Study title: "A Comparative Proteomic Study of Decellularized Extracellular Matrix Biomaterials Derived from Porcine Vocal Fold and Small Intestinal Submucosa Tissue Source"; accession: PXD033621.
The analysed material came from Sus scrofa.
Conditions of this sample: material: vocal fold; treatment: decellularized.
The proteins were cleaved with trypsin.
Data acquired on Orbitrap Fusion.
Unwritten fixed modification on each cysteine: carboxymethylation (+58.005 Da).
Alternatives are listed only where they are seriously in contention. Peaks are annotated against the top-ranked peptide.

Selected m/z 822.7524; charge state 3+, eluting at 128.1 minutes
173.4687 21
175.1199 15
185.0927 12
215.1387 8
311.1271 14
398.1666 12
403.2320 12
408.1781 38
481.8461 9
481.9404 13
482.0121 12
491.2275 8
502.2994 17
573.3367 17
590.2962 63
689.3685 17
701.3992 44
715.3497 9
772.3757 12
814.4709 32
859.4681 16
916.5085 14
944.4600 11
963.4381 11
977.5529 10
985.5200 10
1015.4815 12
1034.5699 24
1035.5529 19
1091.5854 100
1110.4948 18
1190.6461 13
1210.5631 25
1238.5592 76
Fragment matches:
mz,ion
175.1199,y1
403.2320,y3
502.2994,y4
573.3367,y5
701.3992,y6
814.4709,y7
977.5529,y8
1034.5699,y9
1091.5854,y10
1190.6461,y11
398.1666,b4
772.3757,b7
1015.4815,b9
Best match: APNDFNLKDFNVGGYIQAVLDR, almost certain
Modified residues: none
Mass error: +0.6 ppm
Matched intensity: 43%
Bond coverage: 13 of 21
Measured neutral mass: 2465.235 Da
Order taken from the database: A1-D4, F5-L7, K8-D9, F10-N11, L20-D21